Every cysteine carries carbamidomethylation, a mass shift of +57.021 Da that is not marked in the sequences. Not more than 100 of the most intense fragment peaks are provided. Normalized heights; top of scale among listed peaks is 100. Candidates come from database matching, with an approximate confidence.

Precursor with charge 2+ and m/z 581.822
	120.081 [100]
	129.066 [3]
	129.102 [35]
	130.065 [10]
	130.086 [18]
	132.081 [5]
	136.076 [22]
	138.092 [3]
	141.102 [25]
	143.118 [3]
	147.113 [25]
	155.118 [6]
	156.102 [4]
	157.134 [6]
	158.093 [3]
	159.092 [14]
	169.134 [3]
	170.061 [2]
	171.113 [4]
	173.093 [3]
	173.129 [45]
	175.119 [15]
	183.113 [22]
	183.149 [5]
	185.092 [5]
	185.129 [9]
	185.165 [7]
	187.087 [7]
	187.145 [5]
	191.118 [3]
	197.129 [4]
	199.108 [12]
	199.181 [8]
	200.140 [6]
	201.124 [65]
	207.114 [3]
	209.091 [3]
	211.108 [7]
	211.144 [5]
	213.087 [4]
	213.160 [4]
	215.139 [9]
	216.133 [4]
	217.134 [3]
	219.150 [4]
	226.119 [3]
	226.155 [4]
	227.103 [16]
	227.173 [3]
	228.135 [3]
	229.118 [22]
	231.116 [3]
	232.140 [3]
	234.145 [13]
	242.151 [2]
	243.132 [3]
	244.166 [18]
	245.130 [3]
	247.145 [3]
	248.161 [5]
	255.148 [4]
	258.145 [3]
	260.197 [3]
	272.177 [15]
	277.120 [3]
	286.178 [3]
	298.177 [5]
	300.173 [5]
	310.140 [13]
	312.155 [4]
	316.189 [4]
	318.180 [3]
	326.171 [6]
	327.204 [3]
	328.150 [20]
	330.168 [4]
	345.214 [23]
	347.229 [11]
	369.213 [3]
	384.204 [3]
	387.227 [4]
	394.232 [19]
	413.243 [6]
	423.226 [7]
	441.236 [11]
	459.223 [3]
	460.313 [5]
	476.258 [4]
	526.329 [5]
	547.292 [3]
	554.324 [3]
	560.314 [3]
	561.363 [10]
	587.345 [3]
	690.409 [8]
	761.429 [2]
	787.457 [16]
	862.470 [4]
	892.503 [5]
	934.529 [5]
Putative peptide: EVFPETILSK (confidence 0.99)
Elemental formula: C54H87N11O17 | Theoretical neutral mass: 1161.6281 Da | From protein: Ribonuclease Z (rnz, Q73LB4) | Organism: Treponema denticola | Precursor neutral mass: 1161.629 Da
Fragment annotation: 120.081 = imm F, 129.102 = y1-H2O, 130.086 = y1-NH3, 147.113 = y1, 201.124 = a2, 211.108 = b2-H2O, 216.133 = y2-H2O, 229.118 = b2, 234.145 = y2, 272.177 = y5-H2O++, 310.140 = int. PET-H2O, 328.150 = int. PET, 347.229 = y3, 394.232 = y7++, 441.236 = int. PETI, 460.313 = y4, 561.363 = y5, 690.409 = y6, 787.457 = y7, 934.529 = y8

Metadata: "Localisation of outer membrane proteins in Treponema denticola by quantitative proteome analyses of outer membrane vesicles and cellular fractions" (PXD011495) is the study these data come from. In terms of species, the sample is from Treponema denticola ATCC 35405. SDS-PAGE for 6 min, in-gel trypsin digestion, Orbitrap (Q Exactive) LC-MS/MS, label-free quantification with MaxQuant. Sample conditions: strain: ATCC 35405. Digested with trypsin. The instrument in this experiment was Q Exactive; ions were fragmented by HCD.